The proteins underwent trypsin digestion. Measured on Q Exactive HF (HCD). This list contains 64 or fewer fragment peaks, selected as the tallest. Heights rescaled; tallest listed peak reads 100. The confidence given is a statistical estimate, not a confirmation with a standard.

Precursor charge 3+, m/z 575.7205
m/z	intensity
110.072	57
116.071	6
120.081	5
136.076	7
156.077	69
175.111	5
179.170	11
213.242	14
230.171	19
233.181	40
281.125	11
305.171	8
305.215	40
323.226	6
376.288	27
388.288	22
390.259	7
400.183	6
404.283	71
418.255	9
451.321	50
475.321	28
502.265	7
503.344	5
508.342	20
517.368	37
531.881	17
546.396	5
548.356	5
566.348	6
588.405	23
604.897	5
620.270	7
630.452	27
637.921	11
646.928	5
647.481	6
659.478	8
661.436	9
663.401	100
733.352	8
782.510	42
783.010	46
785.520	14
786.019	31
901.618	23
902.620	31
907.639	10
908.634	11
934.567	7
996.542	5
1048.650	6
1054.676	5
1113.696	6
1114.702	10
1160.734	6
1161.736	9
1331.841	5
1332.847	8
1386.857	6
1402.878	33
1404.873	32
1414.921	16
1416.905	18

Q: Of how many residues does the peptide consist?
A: Length: 7 residues.

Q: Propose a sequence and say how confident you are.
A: (+304.21)-VILK(+304.21)PDK(+304.21)
Assignment confidence: secure, 99%

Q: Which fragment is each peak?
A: 305.215: intact tag, 376.288: a1, 404.283: b1, 451.321: y1, 517.368: b2, 531.881: b4²⁺, 548.356: y4²⁺, 566.348: y2, 604.897: y5²⁺, 630.452: b3, 637.921: b6²⁺, 659.478: internal-ILK(+304.21), 661.436: y6²⁺, 663.401: y3

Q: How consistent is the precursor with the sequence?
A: Calculation gives m/z 575.7200, hence an error of +0.9 ppm.

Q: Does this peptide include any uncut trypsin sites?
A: No, none.

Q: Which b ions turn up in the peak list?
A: b1, b2, b3, b4 and b6.